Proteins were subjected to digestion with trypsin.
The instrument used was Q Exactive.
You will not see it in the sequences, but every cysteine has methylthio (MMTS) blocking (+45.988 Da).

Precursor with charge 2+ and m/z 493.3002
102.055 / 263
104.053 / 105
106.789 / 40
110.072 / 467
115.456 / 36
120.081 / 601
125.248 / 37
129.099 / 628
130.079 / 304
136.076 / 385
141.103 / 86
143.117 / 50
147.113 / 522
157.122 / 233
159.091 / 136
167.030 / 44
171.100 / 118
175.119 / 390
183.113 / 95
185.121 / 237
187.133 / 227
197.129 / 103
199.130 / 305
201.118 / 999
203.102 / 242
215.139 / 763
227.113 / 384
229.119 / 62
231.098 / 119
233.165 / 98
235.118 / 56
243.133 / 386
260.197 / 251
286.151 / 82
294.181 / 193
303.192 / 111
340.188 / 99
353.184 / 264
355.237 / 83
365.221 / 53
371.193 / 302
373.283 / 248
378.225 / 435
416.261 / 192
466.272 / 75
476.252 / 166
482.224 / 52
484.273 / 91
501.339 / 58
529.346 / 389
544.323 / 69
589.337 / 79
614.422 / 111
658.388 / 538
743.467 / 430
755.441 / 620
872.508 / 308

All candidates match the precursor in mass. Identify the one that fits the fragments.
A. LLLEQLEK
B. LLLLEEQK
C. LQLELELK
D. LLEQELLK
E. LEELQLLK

Option: E; peptide: LEELQLLK. b and y ions with a match: 2 for A, 2 for B, 5 for C, 5 for D and 8 for E.

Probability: 0.95
Peak annotations: 102.055 = imm. E, 147.113 = y1+, 215.139 = a2+, 243.133 = b2+, 260.197 = y2+, 353.184 = internal-ELQ-H2O, 371.193 = internal-ELQ, 373.283 = y3+, 484.273 = internal-ELQL, 501.339 = y4+, 614.422 = y5+, 743.467 = y6+, 872.508 = y7+